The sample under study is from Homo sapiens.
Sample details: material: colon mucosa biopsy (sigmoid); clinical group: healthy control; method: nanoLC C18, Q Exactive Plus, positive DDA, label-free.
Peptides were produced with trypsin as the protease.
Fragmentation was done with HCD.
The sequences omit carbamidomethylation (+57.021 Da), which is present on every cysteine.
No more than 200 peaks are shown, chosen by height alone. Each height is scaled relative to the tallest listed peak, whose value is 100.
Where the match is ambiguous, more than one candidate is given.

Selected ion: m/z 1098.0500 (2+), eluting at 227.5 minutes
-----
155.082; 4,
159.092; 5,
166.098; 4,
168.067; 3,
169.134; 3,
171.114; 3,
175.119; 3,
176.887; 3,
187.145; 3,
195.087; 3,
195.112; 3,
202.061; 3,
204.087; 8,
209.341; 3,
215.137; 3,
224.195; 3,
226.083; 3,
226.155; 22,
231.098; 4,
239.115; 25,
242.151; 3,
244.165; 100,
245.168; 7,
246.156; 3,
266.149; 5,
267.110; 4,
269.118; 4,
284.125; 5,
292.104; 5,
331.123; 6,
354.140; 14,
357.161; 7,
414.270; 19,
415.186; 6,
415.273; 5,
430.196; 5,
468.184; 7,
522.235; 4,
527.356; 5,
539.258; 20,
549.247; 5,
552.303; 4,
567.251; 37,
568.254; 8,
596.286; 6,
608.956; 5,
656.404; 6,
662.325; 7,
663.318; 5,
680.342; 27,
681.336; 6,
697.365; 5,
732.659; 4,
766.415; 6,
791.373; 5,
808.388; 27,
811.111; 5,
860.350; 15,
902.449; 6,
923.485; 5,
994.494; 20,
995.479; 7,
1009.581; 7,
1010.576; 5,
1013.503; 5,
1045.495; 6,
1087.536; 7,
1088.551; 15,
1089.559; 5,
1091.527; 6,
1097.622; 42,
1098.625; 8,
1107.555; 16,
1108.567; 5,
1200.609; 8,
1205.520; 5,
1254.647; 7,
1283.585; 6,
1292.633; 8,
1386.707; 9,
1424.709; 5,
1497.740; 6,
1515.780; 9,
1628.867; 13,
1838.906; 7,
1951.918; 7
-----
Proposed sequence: HTDNVIQWLNAMDEIGLPK as its M+1 isotope 90%
Formula: C97H152N26O30S | Protein: Ras GTPase-activating-like protein IQGAP1 (IQGAP1, P46940) | Taxon: Homo sapiens | Observed mass: 2194.085 Da (M+1 peak) | Order not fixed by the main ion series: H1-T2, N10-A11, M12-D13, G16-L17, P18-K19
Identified fragments: imm(W) 159.09; int IG 171.11; y2-H2O 226.16; b2 239.12; int IQ 242.15; y2 244.17; y2 iso1 245.17; int TDN 331.12; b3 354.14; y4 414.27; y4 iso1 415.27; int TDNV 430.20; b4 468.18; y5 527.36; a5 539.26; b5-H2O 549.25; b5 567.25; b5 iso1 568.25; y6 656.40; b6-H2O 662.33; b6-NH3 663.32; b6 680.34; b7-NH3 791.37; b7 808.39; y8 902.45; y10 1087.54; p-H2O 2+ 1088.55; b9 1107.56; b9 iso1 1108.57; y11 1200.61; b11 1292.63; y12 1386.71; y13-NH3 1497.74